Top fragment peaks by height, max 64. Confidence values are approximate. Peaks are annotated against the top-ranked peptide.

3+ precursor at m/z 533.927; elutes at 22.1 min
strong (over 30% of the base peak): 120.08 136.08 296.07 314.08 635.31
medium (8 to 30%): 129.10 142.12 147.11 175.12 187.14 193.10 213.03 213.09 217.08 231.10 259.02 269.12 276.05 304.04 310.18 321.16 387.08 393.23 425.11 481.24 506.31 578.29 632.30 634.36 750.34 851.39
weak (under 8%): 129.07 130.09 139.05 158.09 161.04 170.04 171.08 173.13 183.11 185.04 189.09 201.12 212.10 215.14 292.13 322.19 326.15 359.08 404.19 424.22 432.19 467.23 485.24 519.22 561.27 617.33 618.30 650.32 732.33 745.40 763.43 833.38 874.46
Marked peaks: 147.11: y1 +K | 310.18: y2 +Y | 424.22: y3 +N | 481.24: y4 +G | 578.29: y5 +P | 750.34: y7 +DG | 851.39: y8 +T | 215.14: b2 +LT | 650.32: b7 | 129.10: y1-H2O | 130.09: y1-NH3 | 561.27: y5-NH3 | 732.33: y7-H2O | 833.38: y8-H2O | 485.24: b6-H2O | 632.30: b7-H2O | 187.14: a2 | 212.10: int GPG | 269.12: int PGN | 292.13: int SGF | 326.15: int GPGN | 432.19: int PGNY | 120.08: immonium F | 136.08: immonium Y
Possible sequences:
1. LTGSSGFVTDGPGNYK: secure, 99%
Modifications: none
Molecular formula: C70H106N18O25
Theoretical neutral mass: 1598.7577 Da
Intensity explained: 37%
From protein: Attractin (ATRN, O75882)
Position in protein: 138-153
Protein's organism: Homo sapiens
Order taken from the database: L1-T2, G3-F7, D10-G11

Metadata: In terms of species, the sample is from Homo sapiens. Conditions of this sample: material: serum; clinical group: HLA-conferred type 1 diabetes risk; time: time of delivery. The proteins had been digested by trypsin. How were the spectra acquired? On Q Exactive HF, using HCD.